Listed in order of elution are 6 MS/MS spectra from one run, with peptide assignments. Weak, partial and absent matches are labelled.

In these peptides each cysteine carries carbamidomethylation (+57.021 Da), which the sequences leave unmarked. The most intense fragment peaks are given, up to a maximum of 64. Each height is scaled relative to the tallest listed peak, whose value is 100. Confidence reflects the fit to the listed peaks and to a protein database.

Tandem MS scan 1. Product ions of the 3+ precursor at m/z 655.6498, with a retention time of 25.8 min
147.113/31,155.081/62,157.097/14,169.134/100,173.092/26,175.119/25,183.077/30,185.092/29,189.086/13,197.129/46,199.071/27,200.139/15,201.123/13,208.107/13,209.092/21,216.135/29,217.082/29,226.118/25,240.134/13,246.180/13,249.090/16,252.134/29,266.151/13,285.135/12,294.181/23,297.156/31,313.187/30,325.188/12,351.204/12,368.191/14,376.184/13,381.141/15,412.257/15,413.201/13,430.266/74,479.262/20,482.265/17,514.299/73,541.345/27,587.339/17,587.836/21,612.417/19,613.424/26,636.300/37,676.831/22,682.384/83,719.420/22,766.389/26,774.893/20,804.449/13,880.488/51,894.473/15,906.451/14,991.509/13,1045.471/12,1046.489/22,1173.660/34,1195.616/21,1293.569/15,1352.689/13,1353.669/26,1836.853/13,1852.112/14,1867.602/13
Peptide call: EASEPVTDGANKFHFTSK - 0.85 / something unlisted - 0.15
Elemental formula: C86H129N23O30 | Precursor mass error: +0.0 ppm | Intensity explained: 14% | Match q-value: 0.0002 | From protein: PH domain-containing protein (MMYC01_201782, A0A175VVQ1) | Protein positions: 169-186 | Organism: Madurella mycetomatis | Observed mass: 1963.928 Da | Peptide ends: one end was not made by the enzyme
Interpreted peaks:
y1: 147.113
b2-H2O: 183.077
y2-H2O: 216.135
y6: 766.389
a2: 173.092
y12(2+): 676.831
y14(2+): 774.893
y4: 482.265
y7: 894.473
y8-NH3: 991.509

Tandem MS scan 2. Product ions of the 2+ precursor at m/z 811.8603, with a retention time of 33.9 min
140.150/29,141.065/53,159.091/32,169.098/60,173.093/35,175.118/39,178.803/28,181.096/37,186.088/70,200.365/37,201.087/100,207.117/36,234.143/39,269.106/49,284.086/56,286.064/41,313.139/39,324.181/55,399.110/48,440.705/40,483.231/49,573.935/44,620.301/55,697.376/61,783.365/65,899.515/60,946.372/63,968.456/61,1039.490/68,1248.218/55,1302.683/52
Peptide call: ANDDPAAGQYAEWSK - 0.90
Elemental formula: C70H99N19O26 | Precursor mass error: +3.2 ppm | Intensity explained: 32% | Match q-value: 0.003 | From protein: Methylenetetrahydrofolate dehydrogenase [NAD(+)] (MMYC01_209382, A0A175VQ60) | Protein positions: 47-61 | Organism: Madurella mycetomatis | Observed mass: 1621.706 Da | Peptide ends: one end was not made by the enzyme
Interpreted peaks:
b2: 186.088
y9: 1039.490
y6: 783.365
y8: 968.456
b3-NH3: 284.086
y5: 620.301
b4-NH3: 399.110
y2: 234.143
immonium W: 159.091

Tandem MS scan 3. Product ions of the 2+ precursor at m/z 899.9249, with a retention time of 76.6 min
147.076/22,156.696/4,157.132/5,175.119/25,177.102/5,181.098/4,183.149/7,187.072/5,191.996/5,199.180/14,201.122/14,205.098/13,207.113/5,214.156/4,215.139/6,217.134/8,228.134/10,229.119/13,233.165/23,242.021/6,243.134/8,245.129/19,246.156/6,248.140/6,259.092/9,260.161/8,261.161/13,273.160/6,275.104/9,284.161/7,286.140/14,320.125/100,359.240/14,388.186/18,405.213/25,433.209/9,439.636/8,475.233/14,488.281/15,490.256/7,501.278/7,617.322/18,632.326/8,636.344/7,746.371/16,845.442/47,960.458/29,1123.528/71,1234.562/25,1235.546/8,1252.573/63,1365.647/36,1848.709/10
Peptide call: FGDLLEYDVEEEIAR picked at isotope +1 - 0.90
Elemental formula: C80H120N18O29 | Intensity explained: 68% | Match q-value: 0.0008 | From protein: Adenylosuccinate synthetase (MMYC01_203064, A0A175W7W3) | Protein positions: 172-186 | Organism: Madurella mycetomatis | Observed mass: 1797.835 Da (M+1 peak)
Interpreted peaks:
b3: 320.125
y9: 1123.528
y10: 1252.573
y7: 845.442
y11: 1365.647
y8: 960.458
a4: 405.213
y10-H2O: 1234.562
y1: 175.119
y5: 617.322
y6: 746.371
y4: 488.281
DL-CO internal: 201.122
GDL internal: 286.140
y3: 359.240
b2: 205.098
DL internal: 229.119
b4: 433.209
EE internal: 259.092
y10-NH3: 1235.546
LE internal: 243.134
y2: 246.156
LE-CO internal: 215.139
a2: 177.102

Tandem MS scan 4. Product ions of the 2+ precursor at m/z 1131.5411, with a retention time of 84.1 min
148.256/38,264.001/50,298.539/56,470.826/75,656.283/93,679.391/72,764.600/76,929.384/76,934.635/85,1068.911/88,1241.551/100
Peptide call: DAENYTVLLAQIGSEYGCTR picked at isotope +2 - 0.60 / something unlisted - 0.40
Observed mass: 2261.068 Da (M+2 peak)
Interpreted peaks:
y11: 1241.551
y5: 656.283
y8: 929.384

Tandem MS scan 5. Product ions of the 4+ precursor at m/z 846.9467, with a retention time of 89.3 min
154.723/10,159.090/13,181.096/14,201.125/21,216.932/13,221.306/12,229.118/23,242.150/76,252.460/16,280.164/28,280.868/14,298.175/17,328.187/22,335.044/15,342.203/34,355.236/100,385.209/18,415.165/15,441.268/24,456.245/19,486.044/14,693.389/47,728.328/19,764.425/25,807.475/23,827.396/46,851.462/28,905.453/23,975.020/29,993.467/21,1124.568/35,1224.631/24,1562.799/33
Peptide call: VPAMDELAPSLIAQPTVSPLQEMLSAPSSFKK picked at isotope +2 - 0.60 / something unlisted - 0.40
Observed mass: 3383.758 Da (M+2 peak)
Interpreted peaks:
y6: 693.389
b8: 827.396
b11: 1124.568
y14: 1562.799
PSL-H2O internal: 280.164
y8: 851.462
y7: 764.425
y11: 1224.631
b10-H2O: 993.467
PTVS internal: 385.209
PSL internal: 298.175
PAMD internal: 415.165

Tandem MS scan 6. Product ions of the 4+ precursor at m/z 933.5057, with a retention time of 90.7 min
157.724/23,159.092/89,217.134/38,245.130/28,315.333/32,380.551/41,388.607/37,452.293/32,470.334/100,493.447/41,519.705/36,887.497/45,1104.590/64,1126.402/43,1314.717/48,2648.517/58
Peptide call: SADVDLRPLHPLPSQIPFIWQVYQENVDPILK picked at isotope +3 - 0.60 / something unlisted - 0.40
Observed mass: 3729.994 Da (M+3 peak)
Interpreted peaks:
y4: 470.334
immonium W: 159.092
b10: 1104.590
b12: 1314.717

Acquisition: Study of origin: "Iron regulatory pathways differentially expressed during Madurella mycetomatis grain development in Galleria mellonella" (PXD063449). This one is from Madurella mycetomatis. Sample conditions: strain: MM55; material: mycelia; treatment: iron limitation; time: 7 days; medium: iron-deplete yeast nitrogen base with glucose and glutamine, pH 6.5; extract: SDS lysate, FASP tryptic digest. Protein cleavage by trypsin. The instrument was Q Exactive, and the fragmentation method was HCD.